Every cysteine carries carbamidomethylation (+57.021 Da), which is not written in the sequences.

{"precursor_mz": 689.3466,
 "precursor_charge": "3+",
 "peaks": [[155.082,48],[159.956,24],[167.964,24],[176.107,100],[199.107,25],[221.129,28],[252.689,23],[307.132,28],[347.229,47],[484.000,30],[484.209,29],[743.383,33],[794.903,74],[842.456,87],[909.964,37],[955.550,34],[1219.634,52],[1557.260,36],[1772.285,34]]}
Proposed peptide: FTPTEDGVYTIVMQHTVK
Est. probability: 90%
Modifications: none
Molecular formula: C93H144N22O29S
Error: -0.5 ppm
Share of listed intensity explained: 35%
Cleavages seen: 5 of 17
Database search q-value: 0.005
Termini: one end was not made by the enzyme
Interpreted peaks: [(221.129, "a2"), (347.229, "y3"), (743.383, "y6"), (842.456, "y7"), (955.550, "y8"), (1219.634, "y10")]

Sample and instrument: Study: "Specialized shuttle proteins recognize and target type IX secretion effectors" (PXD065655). Origin (species): Flavobacterium johnsoniae. Peptides were generated by digestion with trypsin. The measurements were made on Q Exactive Plus. Fragments with a clear isotope pattern were recalculated as singly charged ions.